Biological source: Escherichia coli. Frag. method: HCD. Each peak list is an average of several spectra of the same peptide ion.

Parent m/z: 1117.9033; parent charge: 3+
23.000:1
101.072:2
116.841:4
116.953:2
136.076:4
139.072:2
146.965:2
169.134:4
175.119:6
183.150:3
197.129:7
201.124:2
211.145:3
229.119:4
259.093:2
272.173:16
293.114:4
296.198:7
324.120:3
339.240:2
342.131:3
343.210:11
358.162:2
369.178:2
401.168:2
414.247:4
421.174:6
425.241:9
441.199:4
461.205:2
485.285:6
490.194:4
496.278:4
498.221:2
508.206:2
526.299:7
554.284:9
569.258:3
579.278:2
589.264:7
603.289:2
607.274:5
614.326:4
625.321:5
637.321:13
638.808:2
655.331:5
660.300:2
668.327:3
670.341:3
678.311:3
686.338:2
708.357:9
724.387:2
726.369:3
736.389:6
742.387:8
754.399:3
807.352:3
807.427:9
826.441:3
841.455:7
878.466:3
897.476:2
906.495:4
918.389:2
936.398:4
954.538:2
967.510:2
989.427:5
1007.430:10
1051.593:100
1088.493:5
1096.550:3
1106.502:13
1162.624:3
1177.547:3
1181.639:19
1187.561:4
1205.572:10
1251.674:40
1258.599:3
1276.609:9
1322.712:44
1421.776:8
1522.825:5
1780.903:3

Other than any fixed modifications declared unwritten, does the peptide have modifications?
The answer is no.

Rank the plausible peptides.
YEQSVAEEAVVAPVVEETVAAEPIVQEAAAPR
How sure: 99%

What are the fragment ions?
1051.593 = y10; 1322.712 = y13; 1251.674 = y12; 272.173 = y2; 1106.502 = b10; 343.210 = y3; 1007.430 = b9; 1205.572 = b11; 425.241 = PVVE internal; 554.284 = PVVEE internal; 1276.609 = b12; 1421.776 = y14; 742.387 = y7; 197.129 = PV internal; 589.264 = b5-H2O; 841.455 = y8; 526.299 = y10²⁺; 296.198 = PVV internal; 485.285 = y5; 421.174 = b3; 175.119 = y1; 1088.493 = b10-H2O; 1522.825 = y15; 655.331 = PVVEET internal; 989.427 = b9-H2O; 607.274 = b5; 169.134 = PV-CO internal; 293.114 = b2; 414.247 = y4; 936.398 = b8; 614.326 = y6; 490.194 = b4-H2O; 136.076 = imm. Y; 1187.561 = b11-H2O; 229.119 = VE internal; 678.311 = b6; 1258.599 = b12-H2O; 183.150 = PI-CO internal; 807.352 = b7; 211.145 = PI internal; 1162.624 = y11-H2O; 826.441 = y16²⁺; 1780.903 = y17; 401.168 = AEEA internal; 201.124 = TV internal; 358.162 = VEE internal; 508.206 = b4; 660.300 = b6-H2O; 918.389 = b8-H2O; 259.093 = EE internal; 954.538 = y9; 369.178 = AAEP internal; 101.072 = imm. Q; 579.278 = a5